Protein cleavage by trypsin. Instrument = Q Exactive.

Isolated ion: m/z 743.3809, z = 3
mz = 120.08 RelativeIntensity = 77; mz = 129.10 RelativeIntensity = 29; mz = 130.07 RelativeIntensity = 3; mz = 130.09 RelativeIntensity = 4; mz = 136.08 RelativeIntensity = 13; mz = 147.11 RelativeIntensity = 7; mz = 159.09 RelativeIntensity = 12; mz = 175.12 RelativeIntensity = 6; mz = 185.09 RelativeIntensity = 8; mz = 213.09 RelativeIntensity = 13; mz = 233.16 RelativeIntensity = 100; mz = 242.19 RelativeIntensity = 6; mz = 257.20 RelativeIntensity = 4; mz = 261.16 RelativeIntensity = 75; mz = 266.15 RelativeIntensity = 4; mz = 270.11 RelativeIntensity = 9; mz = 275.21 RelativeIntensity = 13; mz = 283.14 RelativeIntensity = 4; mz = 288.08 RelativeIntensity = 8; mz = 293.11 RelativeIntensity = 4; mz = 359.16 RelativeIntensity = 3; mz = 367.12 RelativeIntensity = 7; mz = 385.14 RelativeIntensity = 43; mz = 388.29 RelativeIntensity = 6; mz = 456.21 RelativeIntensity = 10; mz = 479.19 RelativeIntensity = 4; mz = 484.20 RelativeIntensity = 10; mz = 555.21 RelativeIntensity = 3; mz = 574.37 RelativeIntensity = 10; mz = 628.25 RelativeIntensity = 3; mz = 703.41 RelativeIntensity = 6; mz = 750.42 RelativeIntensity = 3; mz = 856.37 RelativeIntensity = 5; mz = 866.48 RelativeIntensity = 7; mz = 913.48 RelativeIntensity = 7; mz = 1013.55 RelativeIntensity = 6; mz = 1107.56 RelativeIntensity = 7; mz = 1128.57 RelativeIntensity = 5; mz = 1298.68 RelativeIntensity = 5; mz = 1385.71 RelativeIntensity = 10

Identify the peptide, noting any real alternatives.
LFVPDGDVSGLDFYEWLKK
Match probability: 0.99
Competing matches: -

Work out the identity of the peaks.
immonium F at 120.08 | y1-18 at 129.10 | y1-17 at 130.09 | immonium Y at 136.08 | y1 at 147.11 | immonium W at 159.09 | internal PD-28 at 185.09 | internal PD at 213.09 | a2 at 233.16 | internal LK at 242.19 | y2-18 at 257.20 | b2 at 261.16 | internal PDG at 270.11 | y2 at 275.21 | internal DGD at 288.08 | internal YE at 293.11 | internal GDVS at 359.16 | internal PDGD at 385.14 | y3 at 388.29 | internal YEW at 479.19 | internal PDGDV at 484.20 | internal DFYE at 555.21 | y4 at 574.37 | y5 at 703.41 | y6 at 866.48 | y7 at 1013.55 | y8 at 1128.57 | y10 at 1298.68 | y11 at 1385.71